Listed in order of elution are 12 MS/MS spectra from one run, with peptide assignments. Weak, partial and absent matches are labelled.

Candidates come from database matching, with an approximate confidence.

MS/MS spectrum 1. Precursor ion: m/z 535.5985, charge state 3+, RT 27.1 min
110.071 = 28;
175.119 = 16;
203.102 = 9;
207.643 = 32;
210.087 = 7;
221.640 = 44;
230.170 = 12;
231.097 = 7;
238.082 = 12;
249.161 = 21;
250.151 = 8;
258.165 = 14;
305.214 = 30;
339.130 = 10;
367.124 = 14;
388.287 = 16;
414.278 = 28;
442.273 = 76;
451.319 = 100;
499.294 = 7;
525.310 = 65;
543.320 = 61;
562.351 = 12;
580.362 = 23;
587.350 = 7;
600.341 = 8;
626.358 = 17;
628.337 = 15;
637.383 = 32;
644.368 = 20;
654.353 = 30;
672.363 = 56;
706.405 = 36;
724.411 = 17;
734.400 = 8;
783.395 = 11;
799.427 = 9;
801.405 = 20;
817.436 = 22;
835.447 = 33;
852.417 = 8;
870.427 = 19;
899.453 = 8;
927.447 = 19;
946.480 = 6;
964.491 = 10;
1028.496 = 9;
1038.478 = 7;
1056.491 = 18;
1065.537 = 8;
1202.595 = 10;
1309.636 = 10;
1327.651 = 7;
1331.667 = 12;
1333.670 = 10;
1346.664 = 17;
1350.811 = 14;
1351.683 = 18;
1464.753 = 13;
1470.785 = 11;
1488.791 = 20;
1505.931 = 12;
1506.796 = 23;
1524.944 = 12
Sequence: [+304.2071]-HTEES[+79.9663]GEK[+304.2071] - 99%
Interpreted peaks: H immonium = 110.071, TE-CO internal = 203.102, b1++ = 221.640, TE internal = 231.097, intact tag = 305.214, a1 = 414.278, b1 = 442.273, y1 = 451.319, b2-H2O = 525.310, b2 = 543.320, y2-H2O = 562.351, y2 = 580.362, y3 = 637.383, a3 = 644.368, b3-H2O = 654.353, b3 = 672.363, y4-H3PO4 = 706.405, b4-H2O = 783.395, b4 = 801.405, y5-H3PO4 = 835.447, b5-H3PO4 = 870.427, b6-H3PO4 = 927.447, y6-H3PO4 = 964.491, b7-H3PO4 = 1056.491, y7-H3PO4 = 1065.537

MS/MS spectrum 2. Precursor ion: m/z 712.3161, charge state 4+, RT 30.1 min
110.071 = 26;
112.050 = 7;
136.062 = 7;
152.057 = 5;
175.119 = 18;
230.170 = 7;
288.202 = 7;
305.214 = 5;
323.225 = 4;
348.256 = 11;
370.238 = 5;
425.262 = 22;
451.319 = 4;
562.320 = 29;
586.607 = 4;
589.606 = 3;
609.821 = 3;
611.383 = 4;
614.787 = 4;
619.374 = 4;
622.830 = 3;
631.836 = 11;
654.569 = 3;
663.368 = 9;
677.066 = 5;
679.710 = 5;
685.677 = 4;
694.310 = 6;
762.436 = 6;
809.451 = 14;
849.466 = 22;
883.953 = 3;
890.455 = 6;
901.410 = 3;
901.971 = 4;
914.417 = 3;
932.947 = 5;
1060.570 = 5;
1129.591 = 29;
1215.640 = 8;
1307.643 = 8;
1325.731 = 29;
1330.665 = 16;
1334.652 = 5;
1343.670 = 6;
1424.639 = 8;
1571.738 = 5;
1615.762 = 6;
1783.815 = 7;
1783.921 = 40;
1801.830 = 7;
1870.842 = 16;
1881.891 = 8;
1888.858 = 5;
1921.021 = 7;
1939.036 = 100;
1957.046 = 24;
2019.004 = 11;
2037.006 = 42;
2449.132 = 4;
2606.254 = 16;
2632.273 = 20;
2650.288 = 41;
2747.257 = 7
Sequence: [+304.2071]-ERREEQT[+79.9663]DTS[+79.9663]DGESVTHHIR - 45%; [+304.2071]-ERREEQTDT[+79.9663]S[+79.9663]DGESVTHHIR - 25%; [+304.2071]-ERREEQT[+79.9663]DT[+79.9663]SDGESVTHHIR - 15%
Same sequence; the site is what is uncertain.
Interpreted peaks under the best match: H immonium = 110.071, y1 = 175.119, y2 = 288.202, intact tag = 305.214, y3 = 425.262, y4 = 562.320, y5 = 663.368, y6 = 762.436, y7 = 849.466, b7-H3PO4 = 1215.640, b8-H3PO4 = 1330.665

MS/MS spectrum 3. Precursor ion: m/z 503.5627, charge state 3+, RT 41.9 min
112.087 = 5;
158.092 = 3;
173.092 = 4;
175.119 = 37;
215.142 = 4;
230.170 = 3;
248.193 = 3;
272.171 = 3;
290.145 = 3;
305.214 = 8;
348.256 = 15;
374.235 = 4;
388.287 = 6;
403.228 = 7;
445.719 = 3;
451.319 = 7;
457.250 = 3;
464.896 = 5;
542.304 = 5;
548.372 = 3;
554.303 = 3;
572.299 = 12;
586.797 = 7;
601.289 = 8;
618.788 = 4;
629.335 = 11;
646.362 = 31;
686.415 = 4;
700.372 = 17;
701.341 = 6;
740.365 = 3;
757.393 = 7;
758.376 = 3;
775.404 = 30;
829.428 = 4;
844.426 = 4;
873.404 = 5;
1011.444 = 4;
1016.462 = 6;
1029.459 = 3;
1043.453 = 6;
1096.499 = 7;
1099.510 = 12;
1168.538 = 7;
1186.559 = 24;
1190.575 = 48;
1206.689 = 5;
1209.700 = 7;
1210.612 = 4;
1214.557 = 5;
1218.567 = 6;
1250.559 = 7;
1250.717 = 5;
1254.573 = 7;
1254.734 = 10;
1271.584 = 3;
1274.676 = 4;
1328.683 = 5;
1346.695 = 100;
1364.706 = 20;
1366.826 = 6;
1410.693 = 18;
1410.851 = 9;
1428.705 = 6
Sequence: [+304.2071]-S[+79.9663]M[+15.9949]DESRLDR - 99%
Interpreted peaks: R-NH3 immonium = 112.087, y1-NH3 = 158.092, y1 = 175.119, y2 = 290.145, intact tag = 305.214, y3 = 403.228, y7++ = 445.719, y4-NH3 = 542.304, y5-NH3 = 629.335, y5 = 646.362, y6-H2O = 757.393, y6-NH3 = 758.376, y6 = 775.404, y7-NH3 = 873.404

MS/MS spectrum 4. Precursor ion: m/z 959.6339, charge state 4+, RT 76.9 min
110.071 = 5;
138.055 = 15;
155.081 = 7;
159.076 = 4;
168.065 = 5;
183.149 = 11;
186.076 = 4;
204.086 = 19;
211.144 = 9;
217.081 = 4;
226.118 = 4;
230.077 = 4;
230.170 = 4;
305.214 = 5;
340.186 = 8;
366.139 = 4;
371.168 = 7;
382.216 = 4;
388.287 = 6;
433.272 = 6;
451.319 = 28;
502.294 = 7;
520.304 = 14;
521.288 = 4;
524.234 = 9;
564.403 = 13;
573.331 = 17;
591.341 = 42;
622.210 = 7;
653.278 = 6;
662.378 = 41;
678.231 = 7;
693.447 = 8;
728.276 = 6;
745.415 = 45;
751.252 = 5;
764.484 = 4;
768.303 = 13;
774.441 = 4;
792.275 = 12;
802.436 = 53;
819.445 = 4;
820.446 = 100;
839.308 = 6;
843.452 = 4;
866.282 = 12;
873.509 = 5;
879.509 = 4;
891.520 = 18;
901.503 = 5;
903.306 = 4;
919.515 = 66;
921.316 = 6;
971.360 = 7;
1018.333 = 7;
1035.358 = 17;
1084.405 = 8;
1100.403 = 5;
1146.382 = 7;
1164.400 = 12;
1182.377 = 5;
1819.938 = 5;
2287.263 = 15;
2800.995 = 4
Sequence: [+304.2071]-GASAATGVPLES[+79.9663]DEDSNDNDNDLENENC[+57.0215]M[+15.9949]HTN - 50%; [+304.2071]-GASAATGVPLESDEDS[+79.9663]NDNDNDLENENC[+57.0215]M[+15.9949]HTN - 40%
Same sequence; the site is what is uncertain.
Interpreted peaks under the best match: H immonium = 110.071, AS internal = 159.076, PL-CO internal = 183.149, PL internal = 211.144, y2-NH3 = 217.081, ND internal = 230.077, intact tag = 305.214, PLE internal = 340.186, y3 = 371.168, b2 = 433.272, b3-H2O = 502.294, b3 = 520.304, b4-H2O = 573.331, b4 = 591.341, PLES[+79.9663]D internal = 622.210, b5 = 662.378, y5 = 678.231, y6-CH4SO = 728.276, b6-H2O = 745.415, PLES[+79.9663]DE internal = 751.252, y6 = 792.275, b7-H2O = 802.436, b7 = 820.446, a8 = 891.520, b8-H2O = 901.503, y7-H2O = 903.306, b8 = 919.515, y7 = 921.316, y8-CH4SO = 971.360, y8-NH3 = 1018.333, y8 = 1035.358, y9-CH4SO = 1100.403, y9-H2O = 1146.382, y9 = 1164.400

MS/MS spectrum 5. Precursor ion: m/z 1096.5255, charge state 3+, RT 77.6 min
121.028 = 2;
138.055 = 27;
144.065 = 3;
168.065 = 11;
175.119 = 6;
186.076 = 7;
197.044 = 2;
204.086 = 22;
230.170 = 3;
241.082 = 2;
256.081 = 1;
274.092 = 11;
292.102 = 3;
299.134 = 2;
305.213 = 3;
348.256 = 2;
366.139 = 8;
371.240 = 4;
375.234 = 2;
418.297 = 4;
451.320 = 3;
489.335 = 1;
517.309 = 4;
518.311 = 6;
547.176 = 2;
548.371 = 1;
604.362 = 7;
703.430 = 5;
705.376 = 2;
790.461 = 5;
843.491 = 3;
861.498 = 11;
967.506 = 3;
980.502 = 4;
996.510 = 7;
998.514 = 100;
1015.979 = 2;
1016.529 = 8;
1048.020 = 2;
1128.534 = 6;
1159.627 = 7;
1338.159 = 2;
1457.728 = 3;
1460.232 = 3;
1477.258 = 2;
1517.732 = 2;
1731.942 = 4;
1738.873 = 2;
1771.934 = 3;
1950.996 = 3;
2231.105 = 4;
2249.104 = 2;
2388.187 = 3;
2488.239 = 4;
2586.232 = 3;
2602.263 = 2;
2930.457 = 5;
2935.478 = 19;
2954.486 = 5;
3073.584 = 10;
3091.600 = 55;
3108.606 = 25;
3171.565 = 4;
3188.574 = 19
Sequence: [+304.2071]-LADVSAPSGGPPPPHSPYS[+79.9663]GPPSRGS[+79.9663]PVR - 35%; [+304.2071]-LADVSAPSGGPPPPHSPYSGPPS[+79.9663]RGS[+79.9663]PVR - 15%; [+304.2071]-LADVSAPSGGPPPPHSPYS[+79.9663]GPPS[+79.9663]RGSPVR - 15%; [+304.2071]-LADVSAPSGGPPPPHSPY[+79.9663]SGPPSRGS[+79.9663]PVR - 10%
Same sequence; the site is what is uncertain.
Interpreted peaks under the best match: y1 = 175.119, intact tag = 305.213, y3 = 371.240, b1 = 418.297, b2 = 489.335, b3 = 604.362, b4 = 703.430, b5 = 790.461, b6-H2O = 843.491, b6 = 861.498, y19-H3PO4++ = 1015.979, b18++ = 1016.529, b20++ = 1128.534, b10 = 1159.627, b24-H2O++ = 1338.159, b16 = 1771.934, y26-H3PO4 = 2586.232

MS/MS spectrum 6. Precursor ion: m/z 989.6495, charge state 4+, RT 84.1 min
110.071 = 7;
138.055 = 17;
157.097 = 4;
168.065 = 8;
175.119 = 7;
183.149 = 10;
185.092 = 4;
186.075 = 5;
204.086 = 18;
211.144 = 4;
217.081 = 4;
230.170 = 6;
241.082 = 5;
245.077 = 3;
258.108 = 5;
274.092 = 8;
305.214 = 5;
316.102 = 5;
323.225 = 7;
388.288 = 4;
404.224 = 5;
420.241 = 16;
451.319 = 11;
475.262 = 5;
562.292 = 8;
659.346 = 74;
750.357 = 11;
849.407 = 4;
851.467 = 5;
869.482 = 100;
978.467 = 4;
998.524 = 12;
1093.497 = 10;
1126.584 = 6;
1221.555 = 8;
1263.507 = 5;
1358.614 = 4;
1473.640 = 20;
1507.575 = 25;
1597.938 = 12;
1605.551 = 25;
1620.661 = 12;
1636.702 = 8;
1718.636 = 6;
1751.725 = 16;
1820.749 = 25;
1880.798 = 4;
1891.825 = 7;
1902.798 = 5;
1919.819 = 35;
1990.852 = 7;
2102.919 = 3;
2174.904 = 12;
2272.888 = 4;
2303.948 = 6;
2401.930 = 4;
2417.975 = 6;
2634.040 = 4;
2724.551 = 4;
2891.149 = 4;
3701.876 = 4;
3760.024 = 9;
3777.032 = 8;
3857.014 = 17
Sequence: [+304.2071]-NQS[+79.9663]DLDDQHDYDS[+79.9663]VASDEDTDQEPLPSAGATR - 30%; [+304.2071]-NQS[+79.9663]DLDDQHDYDSVAS[+79.9663]DEDTDQEPLPSAGATR - 25%; [+304.2071]-NQS[+79.9663]DLDDQHDYDSVASDEDT[+79.9663]DQEPLPSAGATR - 10%; [+304.2071]-NQSDLDDQHDYDSVAS[+79.9663]DEDT[+79.9663]DQEPLPSAGATR - 10%
Same sequence; the site is what is uncertain.
Interpreted peaks under the best match: H immonium = 110.071, y1 = 175.119, intact tag = 305.214, y4 = 404.224, y5 = 475.262, y6 = 562.292, y7 = 659.346, y9-H2O = 851.467, y9 = 869.482, y10 = 998.524, y11 = 1126.584

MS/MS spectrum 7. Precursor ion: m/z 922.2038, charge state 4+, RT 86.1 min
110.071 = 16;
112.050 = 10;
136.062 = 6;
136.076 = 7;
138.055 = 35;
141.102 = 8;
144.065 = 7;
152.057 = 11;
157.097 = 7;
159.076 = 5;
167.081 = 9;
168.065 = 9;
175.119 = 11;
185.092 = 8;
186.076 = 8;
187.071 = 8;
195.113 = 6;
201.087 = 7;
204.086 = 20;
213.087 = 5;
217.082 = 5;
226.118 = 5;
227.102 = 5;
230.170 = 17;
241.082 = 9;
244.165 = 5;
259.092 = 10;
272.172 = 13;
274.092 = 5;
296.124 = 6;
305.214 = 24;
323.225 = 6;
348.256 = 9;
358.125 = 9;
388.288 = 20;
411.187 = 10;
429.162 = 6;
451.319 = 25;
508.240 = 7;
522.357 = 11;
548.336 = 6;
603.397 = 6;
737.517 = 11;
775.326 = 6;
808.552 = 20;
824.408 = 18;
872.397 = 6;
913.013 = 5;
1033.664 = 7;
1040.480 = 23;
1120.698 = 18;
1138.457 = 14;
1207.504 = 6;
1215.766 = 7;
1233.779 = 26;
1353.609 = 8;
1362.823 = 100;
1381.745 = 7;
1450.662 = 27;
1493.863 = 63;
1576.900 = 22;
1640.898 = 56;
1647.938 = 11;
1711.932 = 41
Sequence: no confident match

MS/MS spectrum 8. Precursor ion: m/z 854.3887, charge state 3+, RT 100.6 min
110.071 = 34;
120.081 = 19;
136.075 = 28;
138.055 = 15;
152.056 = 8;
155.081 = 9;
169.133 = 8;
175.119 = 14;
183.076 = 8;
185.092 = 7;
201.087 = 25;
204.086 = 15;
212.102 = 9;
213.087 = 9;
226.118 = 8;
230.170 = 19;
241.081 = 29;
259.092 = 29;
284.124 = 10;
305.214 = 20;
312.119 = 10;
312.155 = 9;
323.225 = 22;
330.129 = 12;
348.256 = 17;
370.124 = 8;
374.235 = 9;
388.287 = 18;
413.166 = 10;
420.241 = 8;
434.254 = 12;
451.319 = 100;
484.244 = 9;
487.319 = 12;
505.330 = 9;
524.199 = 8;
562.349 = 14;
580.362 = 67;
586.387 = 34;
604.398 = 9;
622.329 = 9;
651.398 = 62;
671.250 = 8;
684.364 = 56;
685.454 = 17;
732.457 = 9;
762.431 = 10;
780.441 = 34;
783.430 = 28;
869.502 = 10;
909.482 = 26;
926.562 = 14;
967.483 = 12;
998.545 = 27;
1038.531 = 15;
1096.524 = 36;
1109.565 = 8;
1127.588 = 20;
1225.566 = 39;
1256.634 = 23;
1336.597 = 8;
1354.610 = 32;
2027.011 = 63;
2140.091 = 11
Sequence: [+304.2071]-S[+79.9663]LVVS[+79.9663]DEEEAEEEAEK[+304.2071] - 99%
Interpreted peaks: EA-H2O internal = 183.076, EA internal = 201.087, EE-H2O internal = 241.081, EE internal = 259.092, intact tag = 305.214, EEA-H2O internal = 312.119, EEA internal = 330.129, y1 = 451.319, b2-H3PO4 = 487.319, y2-H2O = 562.349, y2 = 580.362, b3-H3PO4 = 586.387, y3 = 651.398, b3 = 684.364, b4-H3PO4 = 685.454, y4-H2O = 762.431, y4 = 780.441, b4 = 783.430, y5 = 909.482, b6-H3PO4 = 967.483, y6 = 1038.531, b7-H3PO4 = 1096.524, y7 = 1109.565, b8-H3PO4 = 1225.566, b9-H3PO4 = 1354.610

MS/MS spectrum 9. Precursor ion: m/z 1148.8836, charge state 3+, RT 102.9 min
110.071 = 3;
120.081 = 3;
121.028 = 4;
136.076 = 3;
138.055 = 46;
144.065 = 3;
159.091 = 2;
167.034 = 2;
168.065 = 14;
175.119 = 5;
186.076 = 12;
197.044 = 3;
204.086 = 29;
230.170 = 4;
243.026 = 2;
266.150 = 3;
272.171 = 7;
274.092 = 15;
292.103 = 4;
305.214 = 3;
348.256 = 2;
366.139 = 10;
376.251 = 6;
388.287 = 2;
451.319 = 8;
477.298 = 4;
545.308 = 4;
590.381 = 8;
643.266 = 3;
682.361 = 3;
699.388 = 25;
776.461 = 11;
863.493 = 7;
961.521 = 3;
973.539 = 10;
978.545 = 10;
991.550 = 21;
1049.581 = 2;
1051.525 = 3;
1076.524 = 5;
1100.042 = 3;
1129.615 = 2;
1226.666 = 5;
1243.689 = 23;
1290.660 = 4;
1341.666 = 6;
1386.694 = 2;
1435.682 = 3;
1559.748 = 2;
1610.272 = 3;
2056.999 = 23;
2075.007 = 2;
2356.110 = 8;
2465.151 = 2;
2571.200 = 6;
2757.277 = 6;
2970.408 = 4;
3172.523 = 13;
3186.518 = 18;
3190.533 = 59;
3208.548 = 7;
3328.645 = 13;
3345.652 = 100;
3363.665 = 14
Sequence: [+304.2071]-ATLWSQPSDSQQYFC[+57.0215]PPAPLS[+79.9663]PSSRPR - 99%
Interpreted peaks: F immonium = 120.081, Y immonium = 136.076, W immonium = 159.091, y1 = 175.119, PPA internal = 266.150, y2 = 272.171, intact tag = 305.214, a1 = 348.256, b1 = 376.251, b2 = 477.298, b3 = 590.381, PSDSQQ internal = 643.266, y6-NH3 = 682.361, y6 = 699.388, b4 = 776.461, b5 = 863.493, b6-H2O = 973.539, y9-H3PO4 = 978.545, b6 = 991.550, y10-H3PO4 = 1049.581, y9 = 1076.524, y12-H3PO4 = 1243.689, b9 = 1290.660, y12 = 1341.666, y25-H3PO4++ = 1435.682, y18-H3PO4 = 2056.999, y21-H3PO4 = 2356.110, y23-H3PO4 = 2571.200, y24-H3PO4 = 2757.277, b26-H3PO4 = 3172.523

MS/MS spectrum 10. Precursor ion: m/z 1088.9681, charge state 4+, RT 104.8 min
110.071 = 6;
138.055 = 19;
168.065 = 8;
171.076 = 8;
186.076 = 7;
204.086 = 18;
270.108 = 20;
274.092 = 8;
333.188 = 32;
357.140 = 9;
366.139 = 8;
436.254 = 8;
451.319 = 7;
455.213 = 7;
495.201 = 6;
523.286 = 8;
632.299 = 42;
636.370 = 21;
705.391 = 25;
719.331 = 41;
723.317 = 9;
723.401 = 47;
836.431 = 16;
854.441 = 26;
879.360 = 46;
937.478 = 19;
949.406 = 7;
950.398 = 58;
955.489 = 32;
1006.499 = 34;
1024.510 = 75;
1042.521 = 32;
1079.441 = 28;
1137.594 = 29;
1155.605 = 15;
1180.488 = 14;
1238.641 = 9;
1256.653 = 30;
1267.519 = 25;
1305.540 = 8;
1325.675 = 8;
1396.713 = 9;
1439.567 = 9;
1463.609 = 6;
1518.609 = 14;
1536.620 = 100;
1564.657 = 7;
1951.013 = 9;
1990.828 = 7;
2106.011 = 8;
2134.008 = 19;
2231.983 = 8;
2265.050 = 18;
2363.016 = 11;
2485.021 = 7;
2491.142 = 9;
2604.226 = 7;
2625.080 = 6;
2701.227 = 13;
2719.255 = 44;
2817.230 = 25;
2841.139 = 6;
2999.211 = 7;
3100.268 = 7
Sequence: [+304.2071]-MSLSMTSITSASEAS[+79.9663]PEHMPELDPGDSTEAC[+57.0215]SPSDTGR - 80%; [+304.2071]-MSLSMTSITSAS[+79.9663]EASPEHMPELDPGDSTEAC[+57.0215]SPSDTGR - 10%; [+304.2071]-MSLSMTSITS[+79.9663]ASEASPEHMPELDPGDSTEAC[+57.0215]SPSDTGR - 5%
Same sequence; the site is what is uncertain.
Interpreted peaks under the best match: H immonium = 110.071, DPG internal = 270.108, y3 = 333.188, PGDS internal = 357.140, b1 = 436.254, PELD internal = 455.213, PEHM internal = 495.201, b2 = 523.286, y6 = 632.299, b3 = 636.370, b4-H2O = 705.391, y7 = 719.331, b4 = 723.401, b5-H2O = 836.431, b5 = 854.441, y8 = 879.360, b6-H2O = 937.478, y9 = 950.398, b6 = 955.489, b7-H2O = 1024.510, b7 = 1042.521, y10 = 1079.441, b8-H2O = 1137.594, b8 = 1155.605, y11 = 1180.488, b9-H2O = 1238.641, b9 = 1256.653, y12 = 1267.519, b10-H2O = 1325.675, b11-H2O = 1396.713, y14 = 1439.567, y15-H2O = 1518.609, y15 = 1536.620, y19 = 1990.828, b18-H3PO4 = 2134.008, b18 = 2231.983, b19-H3PO4 = 2265.050, b19 = 2363.016, y23 = 2485.021, b21-H3PO4 = 2491.142, b22-H3PO4 = 2604.226, y25-H3PO4 = 2625.080, b23-H3PO4 = 2719.255, b23 = 2817.230, y27-H3PO4 = 2841.139, y29-H3PO4 = 2999.211, y30-H3PO4 = 3100.268

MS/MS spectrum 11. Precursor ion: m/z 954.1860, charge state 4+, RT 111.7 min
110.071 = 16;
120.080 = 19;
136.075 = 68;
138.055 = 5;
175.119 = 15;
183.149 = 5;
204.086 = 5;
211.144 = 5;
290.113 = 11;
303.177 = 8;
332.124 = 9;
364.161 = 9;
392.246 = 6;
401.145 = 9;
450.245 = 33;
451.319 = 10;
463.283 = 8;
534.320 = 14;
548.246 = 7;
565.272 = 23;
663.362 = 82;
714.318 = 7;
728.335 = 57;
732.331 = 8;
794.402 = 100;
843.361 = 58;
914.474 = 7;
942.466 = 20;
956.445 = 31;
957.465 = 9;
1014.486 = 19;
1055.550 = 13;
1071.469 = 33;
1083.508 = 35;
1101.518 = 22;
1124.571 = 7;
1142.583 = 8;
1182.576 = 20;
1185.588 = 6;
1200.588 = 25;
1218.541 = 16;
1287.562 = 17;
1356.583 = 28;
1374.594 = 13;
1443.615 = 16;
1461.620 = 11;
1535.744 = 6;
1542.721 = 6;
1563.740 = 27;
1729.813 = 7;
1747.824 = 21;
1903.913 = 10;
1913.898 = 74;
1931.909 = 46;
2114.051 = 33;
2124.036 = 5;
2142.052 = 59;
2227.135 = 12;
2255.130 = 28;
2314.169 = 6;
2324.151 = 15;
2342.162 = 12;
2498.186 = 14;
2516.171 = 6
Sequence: [+304.2071]-SAAEMYGSVPEHPSPSPLLSSS[+79.9663]FDLDYDFQR - 95%
Interpreted peaks: H immonium = 110.071, F immonium = 120.080, Y immonium = 136.075, y1 = 175.119, PL-CO internal = 183.149, PL internal = 211.144, y2 = 303.177, PEH internal = 364.161, b1 = 392.246, y3 = 450.245, b2 = 463.283, b3 = 534.320, y4-NH3 = 548.246, y4 = 565.272, b4 = 663.362, y5 = 728.335, b5 = 794.402, y6 = 843.361, y7 = 956.445, b6 = 957.465, b7 = 1014.486, y8 = 1071.469, b8-H2O = 1083.508, b8 = 1101.518, b9-H2O = 1182.576, b9 = 1200.588, y9 = 1218.541, y10-H3PO4 = 1287.562, y11-H3PO4 = 1374.594, y12-H3PO4 = 1461.620, a12 = 1535.744, b12 = 1563.740, b14-H2O = 1729.813, b14 = 1747.824, a16 = 1903.913, b16-H2O = 1913.898, b16 = 1931.909, a18 = 2114.051, b18-H2O = 2124.036, b18 = 2142.052, a19 = 2227.135, b19 = 2255.130, a20 = 2314.169, b20-H2O = 2324.151, b20 = 2342.162, y22-H3PO4 = 2516.171

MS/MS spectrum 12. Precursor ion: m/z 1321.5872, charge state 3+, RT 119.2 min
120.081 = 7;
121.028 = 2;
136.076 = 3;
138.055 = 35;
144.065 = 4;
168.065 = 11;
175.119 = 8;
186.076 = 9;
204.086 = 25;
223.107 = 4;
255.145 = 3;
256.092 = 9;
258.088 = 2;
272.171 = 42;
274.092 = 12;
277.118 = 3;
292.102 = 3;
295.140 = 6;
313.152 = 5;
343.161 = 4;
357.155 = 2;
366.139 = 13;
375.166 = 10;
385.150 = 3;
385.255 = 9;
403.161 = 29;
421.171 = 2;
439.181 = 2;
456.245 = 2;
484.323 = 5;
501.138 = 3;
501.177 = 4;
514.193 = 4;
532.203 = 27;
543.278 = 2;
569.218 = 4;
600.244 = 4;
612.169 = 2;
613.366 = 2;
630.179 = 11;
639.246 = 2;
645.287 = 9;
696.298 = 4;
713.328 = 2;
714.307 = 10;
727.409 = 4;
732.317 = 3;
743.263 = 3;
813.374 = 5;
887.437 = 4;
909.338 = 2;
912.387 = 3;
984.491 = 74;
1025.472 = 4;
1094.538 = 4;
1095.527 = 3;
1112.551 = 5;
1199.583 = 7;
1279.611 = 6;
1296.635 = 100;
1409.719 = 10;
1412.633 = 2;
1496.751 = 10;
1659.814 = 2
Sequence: [+42.0106]-SGS[+79.9663]FELSVQDLNDLLSDGSGC[+57.0215]YSLPSQPC[+57.0215]NEVIPR - 70%; [+42.0106]-S[+79.9663]GSFELSVQDLNDLLSDGSGC[+57.0215]YSLPSQPC[+57.0215]NEVIPR - 30%
Same sequence; the site is what is uncertain.
Interpreted peaks under the best match: F immonium = 120.081, Y immonium = 136.076, y1 = 175.119, y2-NH3 = 255.145, b3-H3PO4 = 256.092, PC[+57.0215] internal = 258.088, y2 = 272.171, FE internal = 277.118, PSQ-H2O internal = 295.140, PSQ internal = 313.152, VQD internal = 343.161, y3 = 385.255, b4-H3PO4 = 403.161, VQDL internal = 456.245, y4 = 484.323, b4 = 501.138, PC[+57.0215]NE internal = 501.177, b5-H3PO4 = 532.203, PC[+57.0215]NEV internal = 600.244, b5-H2O = 612.169, y5 = 613.366, b5 = 630.179, b6-H3PO4 = 645.287, PC[+57.0215]NEVI internal = 713.328, y6 = 727.409, b7-H3PO4 = 732.317, b6 = 743.263, y7 = 887.437, y8 = 984.491, y9-H2O = 1094.538, y9-NH3 = 1095.527, y9 = 1112.551, y10 = 1199.583, y11-NH3 = 1279.611, y11 = 1296.635, y12 = 1409.719, y13 = 1496.751, y14 = 1659.814

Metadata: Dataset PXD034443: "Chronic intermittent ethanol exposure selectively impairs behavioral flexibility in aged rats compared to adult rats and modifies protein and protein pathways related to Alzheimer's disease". Sample source (organism): Rattus norvegicus. The sample: material: hippocampus; time: aged (70 weeks old at start); extract: phosphopeptide enrichment; tmt mix: ethanol gavage and water gavage rats; fraction: 11. Enzyme: trypsin. The mass spectrometer used for acquisition was Q Exactive HF.